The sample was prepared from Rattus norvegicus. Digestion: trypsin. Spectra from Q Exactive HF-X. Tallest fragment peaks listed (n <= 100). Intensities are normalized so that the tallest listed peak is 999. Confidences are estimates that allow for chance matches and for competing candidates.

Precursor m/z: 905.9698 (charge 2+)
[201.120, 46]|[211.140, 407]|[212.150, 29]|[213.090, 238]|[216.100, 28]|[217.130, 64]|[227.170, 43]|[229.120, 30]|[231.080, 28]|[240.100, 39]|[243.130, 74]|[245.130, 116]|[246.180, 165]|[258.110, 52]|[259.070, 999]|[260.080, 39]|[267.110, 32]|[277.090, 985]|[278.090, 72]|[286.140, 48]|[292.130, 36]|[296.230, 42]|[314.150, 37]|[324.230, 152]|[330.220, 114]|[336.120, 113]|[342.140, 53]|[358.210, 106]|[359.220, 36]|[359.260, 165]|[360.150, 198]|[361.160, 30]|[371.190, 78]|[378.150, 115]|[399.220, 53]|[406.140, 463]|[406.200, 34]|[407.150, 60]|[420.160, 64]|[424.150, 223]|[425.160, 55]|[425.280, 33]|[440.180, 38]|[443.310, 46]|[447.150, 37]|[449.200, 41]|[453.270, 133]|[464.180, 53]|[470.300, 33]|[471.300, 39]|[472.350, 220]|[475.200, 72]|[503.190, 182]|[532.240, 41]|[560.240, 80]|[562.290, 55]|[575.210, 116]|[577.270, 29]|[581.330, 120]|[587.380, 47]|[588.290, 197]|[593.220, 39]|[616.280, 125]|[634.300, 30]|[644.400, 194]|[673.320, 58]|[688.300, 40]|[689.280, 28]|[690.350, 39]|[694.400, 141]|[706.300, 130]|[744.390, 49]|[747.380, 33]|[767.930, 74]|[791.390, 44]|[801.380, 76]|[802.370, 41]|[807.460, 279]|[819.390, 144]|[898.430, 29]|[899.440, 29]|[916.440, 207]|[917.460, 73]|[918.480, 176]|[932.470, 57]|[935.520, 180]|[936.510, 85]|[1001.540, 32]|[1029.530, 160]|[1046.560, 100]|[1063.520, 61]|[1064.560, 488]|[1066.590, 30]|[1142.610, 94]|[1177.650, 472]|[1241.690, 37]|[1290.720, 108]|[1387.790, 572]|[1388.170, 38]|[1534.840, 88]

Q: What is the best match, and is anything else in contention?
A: EM(ox)FPIIEQYGDILVK - high, 99%

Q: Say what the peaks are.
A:
m/z 229.12: internal DI
m/z 240.10: internal EQ-H2O
m/z 245.13: internal FP
m/z 246.18: y2
m/z 258.11: internal EQ
m/z 259.07: b2-H2O
m/z 277.09: b2
m/z 286.14: internal GDI
m/z 292.13: internal QY
m/z 324.23: internal PII
m/z 336.12: internal YGD
m/z 358.21: internal FPI
m/z 359.26: y3
m/z 371.19: internal IEQ
m/z 406.14: b3-H2O
m/z 424.15: b3
m/z 449.20: internal YGDI
m/z 453.27: internal PIIE
m/z 464.18: internal QYGD
m/z 471.30: internal FPII
m/z 472.35: y4
m/z 503.19: b4-H2O
m/z 581.33: internal PIIEQ
m/z 587.38: y5
m/z 616.28: b5-H2O
m/z 634.30: b5
m/z 644.40: y6
m/z 694.40: y12 2+
m/z 744.39: internal PIIEQY
m/z 747.38: b6
m/z 767.93: y13 2+
m/z 807.46: y7
m/z 918.48: y8-NH3
m/z 935.52: y8
m/z 1046.56: y9-H2O
m/z 1064.56: y9
m/z 1177.65: y10
m/z 1290.72: y11
m/z 1387.79: y12
m/z 1534.84: y13

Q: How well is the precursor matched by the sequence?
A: Referenced to the computed m/z of 905.9684, the error is +1.5 ppm.